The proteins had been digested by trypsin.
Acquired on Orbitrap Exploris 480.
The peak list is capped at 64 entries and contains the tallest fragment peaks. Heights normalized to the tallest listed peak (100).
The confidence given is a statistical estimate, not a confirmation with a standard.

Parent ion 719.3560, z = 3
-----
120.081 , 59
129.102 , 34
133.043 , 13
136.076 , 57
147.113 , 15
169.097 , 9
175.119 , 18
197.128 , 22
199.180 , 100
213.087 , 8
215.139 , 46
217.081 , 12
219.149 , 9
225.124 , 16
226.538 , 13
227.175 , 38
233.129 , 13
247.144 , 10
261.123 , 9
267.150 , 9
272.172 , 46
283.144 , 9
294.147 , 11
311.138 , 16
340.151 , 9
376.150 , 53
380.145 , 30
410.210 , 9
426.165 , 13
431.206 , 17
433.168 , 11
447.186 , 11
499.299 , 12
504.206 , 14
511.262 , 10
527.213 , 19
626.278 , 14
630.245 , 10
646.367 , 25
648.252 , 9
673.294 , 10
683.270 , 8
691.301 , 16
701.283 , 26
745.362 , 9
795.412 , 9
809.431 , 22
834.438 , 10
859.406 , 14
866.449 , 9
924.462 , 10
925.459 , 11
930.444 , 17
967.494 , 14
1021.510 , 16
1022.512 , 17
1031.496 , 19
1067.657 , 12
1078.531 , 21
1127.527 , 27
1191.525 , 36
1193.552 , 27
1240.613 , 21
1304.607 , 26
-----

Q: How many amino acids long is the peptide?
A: Length: 18 residues.

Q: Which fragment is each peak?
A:
mz,ion
120.081,imm F
129.102,y1-H2O
133.043,imm C(cam)
136.076,imm Y
147.113,y1
199.180,a2
227.175,b2
294.147,y2
380.145,internal TDY
410.210,internal YFV
426.165,internal DYF
431.206,y3
527.213,internal TDYF
745.362,y6
795.412,y7-CH4SO
834.438,b7-H2O
859.406,y7
866.449,y8-CH4SO
930.444,y8
967.494,y9-CH4SO
1031.496,y9
1078.531,precursor++
1127.527,y10-CH4SO
1191.525,y10
1240.613,y11-CH4SO
1304.607,y11

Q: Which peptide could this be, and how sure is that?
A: LLTDYFVIC(cam)TANSNIHM(ox)K
Match confidence: confident, 99%
Close rivals: none in contention

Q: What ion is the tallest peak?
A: mz=199.180; ion=a2; description=the first 2 residues (LL), charge 1+, minus CO

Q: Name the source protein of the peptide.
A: Ribosomal silencing factor RsfS (rsfS, H9UBI3), residues 38 to 55.

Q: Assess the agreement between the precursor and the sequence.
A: Since the calculated m/z is 719.3553, the error works out to +0.9 ppm.